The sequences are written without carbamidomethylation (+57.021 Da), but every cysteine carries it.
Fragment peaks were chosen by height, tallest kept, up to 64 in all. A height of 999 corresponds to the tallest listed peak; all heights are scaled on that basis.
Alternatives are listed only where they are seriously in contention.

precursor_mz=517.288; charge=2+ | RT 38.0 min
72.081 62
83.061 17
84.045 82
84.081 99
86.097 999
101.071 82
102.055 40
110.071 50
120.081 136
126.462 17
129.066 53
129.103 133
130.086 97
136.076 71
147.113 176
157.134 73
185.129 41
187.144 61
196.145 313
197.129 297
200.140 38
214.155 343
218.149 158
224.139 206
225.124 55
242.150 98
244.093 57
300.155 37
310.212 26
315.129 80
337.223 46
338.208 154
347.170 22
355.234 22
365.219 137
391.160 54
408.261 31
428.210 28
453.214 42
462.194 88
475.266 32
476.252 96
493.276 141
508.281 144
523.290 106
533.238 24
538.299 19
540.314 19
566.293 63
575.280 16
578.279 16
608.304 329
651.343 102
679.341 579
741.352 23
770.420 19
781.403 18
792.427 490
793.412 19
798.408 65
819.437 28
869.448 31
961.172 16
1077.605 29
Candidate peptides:
  QLLADQFAK, 0.99
Formula: C47H76N12O14; Calculated monoisotopic mass: 1032.5604 Da; Share of listed intensity explained: 79%; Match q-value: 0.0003; Organism: Sordaria macrospora; Termini: one end was not made by the enzyme; Residues the ladder does not order: Q1-L2
Marked peaks: y1 +K at 147.113, y2 +A at 218.149, y3 +F at 365.219, y4 +Q at 493.276, y5 +D at 608.304, y6 +A at 679.341, y7 +L at 792.427, b2 +QL at 242.150, b3 +L at 355.234, y1-H2O at 129.103, y1-NH3 at 130.086, y2-H2O at 200.140, y4-H2O at 475.266, y4-NH3 at 476.252, b2-H2O at 224.139, b2-NH3 at 225.124, b3-H2O at 337.223, b3-NH3 at 338.208, b4-H2O at 408.261, b5-H2O at 523.290, b6-H2O at 651.343, b7-H2O at 798.408, b8-H2O at 869.448, a1 at 101.071, a2 at 214.155, parent-H2O++ at 508.281, internal LA-CO at 157.134, internal LA at 185.129, internal DQ at 244.093, internal LAD at 300.155, internal ADQ at 315.129, internal QFA at 347.170, internal DQF at 391.160, imm Q-NH3 at 84.045, imm K-NH3 at 84.081, imm L/I at 86.097, imm F at 120.081

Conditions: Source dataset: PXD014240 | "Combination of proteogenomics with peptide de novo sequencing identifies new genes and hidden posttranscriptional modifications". Source species: Sordaria macrospora. The sample: strain: R19027 (wild type); genotype: wild type; genome: PRJNA391581; material: mycelium; time: 7 days; medium: BMM liquid medium; method: trypsin digestion, pH 8. Digestion of the proteins employed trypsin.